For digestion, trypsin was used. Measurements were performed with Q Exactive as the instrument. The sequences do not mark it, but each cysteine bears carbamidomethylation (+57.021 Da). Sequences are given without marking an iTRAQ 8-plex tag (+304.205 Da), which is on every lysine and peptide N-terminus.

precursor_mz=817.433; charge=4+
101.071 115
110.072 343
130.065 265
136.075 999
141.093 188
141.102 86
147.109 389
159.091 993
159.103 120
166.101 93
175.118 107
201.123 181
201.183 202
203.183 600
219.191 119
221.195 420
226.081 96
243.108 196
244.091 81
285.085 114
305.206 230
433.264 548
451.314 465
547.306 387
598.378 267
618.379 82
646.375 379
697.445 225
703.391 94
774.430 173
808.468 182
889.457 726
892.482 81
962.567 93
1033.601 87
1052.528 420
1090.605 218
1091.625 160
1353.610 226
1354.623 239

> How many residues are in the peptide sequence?
Number of residues: 23.

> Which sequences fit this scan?
QNVGADYWDIQNQNLIGAHQVFK
How sure: 0.99

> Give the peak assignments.
- Imm-Y, 136.075
- Imm-W, 159.091
- b6, 889.457
- b1, 433.264
- y1, 451.314
- b7, 1052.528
- b2, 547.306
- b3, 646.375
- Imm-H, 110.072
- y2, 598.378
- b9 iso1, 1354.623
- b9, 1353.610
- y3, 697.445
- y7, 1090.605
- y4-NH3, 808.468
- b5, 774.430
- Imm-Q, 101.071
- b4, 703.391
- y5, 962.567
- y6, 1033.601
- a3, 618.379
- y13-NH3++, 892.482
- GAD internal, 244.091

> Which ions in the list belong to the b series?
b1, b2, b3, b4, b5, b6, b7 and b9.